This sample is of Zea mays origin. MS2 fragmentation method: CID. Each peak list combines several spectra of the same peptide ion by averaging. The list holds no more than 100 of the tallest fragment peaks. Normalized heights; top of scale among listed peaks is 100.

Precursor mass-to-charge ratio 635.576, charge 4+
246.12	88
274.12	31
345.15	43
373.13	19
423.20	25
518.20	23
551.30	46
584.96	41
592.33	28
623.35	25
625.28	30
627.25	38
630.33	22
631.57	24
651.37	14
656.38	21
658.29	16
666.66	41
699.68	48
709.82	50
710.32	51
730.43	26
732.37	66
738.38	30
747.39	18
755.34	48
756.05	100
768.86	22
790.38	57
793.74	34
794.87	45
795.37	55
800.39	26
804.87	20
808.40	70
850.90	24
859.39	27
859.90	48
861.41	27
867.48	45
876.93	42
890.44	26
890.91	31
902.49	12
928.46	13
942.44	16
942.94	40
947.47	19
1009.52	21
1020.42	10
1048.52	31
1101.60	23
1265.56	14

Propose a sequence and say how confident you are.
1) C[Carbamidomethyl]LAVVLMHSYTYPHHELLVEK 99%

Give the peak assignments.
- 730.43: y6
- 867.48: y7
- 1101.60: y9
- 551.30: y9(2+)
- 808.40: y13(2+)
- 876.93: y14(2+)
- 584.96: y14(3+)
- 942.44: y15(2+)
- 1048.52: y17(2+)
- 732.37: y18(3+)
- 756.05: y19(3+)
- 793.74: y20(3+)
- 274.12: b2
- 345.15: b3
- 656.38: b6
- 246.12: a2

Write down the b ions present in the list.
b2, b3 and b6.

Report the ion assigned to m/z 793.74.
The ion at m/z 793.74 is y20(3+), corresponding to the last 20 residues (LAVVLMHSYTYPHHELLVEK), charge 3+.

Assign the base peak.
m/z 756.05 is identified as y19(3+), representing the last 19 residues (AVVLMHSYTYPHHELLVEK), charge 3+.